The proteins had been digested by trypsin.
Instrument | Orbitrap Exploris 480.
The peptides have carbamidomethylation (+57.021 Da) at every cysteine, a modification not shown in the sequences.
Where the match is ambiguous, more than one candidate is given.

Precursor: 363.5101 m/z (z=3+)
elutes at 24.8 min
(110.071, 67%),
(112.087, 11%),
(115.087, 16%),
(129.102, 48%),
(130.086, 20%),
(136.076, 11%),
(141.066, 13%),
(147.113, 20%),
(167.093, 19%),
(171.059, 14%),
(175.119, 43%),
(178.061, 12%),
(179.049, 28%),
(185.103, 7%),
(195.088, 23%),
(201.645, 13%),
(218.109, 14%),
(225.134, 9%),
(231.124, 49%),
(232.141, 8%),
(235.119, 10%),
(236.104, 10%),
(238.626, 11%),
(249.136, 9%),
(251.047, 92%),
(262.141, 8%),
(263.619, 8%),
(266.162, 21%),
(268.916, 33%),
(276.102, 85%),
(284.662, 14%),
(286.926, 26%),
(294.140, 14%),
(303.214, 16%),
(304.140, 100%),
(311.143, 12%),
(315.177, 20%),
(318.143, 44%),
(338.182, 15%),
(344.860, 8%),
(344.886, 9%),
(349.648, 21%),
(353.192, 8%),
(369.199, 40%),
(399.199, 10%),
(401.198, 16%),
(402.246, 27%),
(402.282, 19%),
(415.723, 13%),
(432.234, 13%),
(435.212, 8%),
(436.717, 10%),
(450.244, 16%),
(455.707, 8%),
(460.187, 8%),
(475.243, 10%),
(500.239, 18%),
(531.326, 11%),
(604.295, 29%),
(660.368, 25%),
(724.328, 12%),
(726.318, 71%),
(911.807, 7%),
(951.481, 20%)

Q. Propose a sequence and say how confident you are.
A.
  GHSM(ox)EEVKR (99%)

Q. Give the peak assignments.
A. 110.071 immonium H, 112.087 immonium R-NH3, 167.093 a2, 175.119 y1, 195.088 b2, 201.645 y3^2, 303.214 y2, 402.282 y3, 531.326 y4, 660.368 y5

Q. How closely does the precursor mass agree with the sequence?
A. The deviation from the calculated m/z of 363.5100 is +0.4 ppm.

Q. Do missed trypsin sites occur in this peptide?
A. After K8; 1 in total.

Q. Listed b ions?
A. b2.

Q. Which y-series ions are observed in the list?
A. y1, y2, y3, y4 and y5.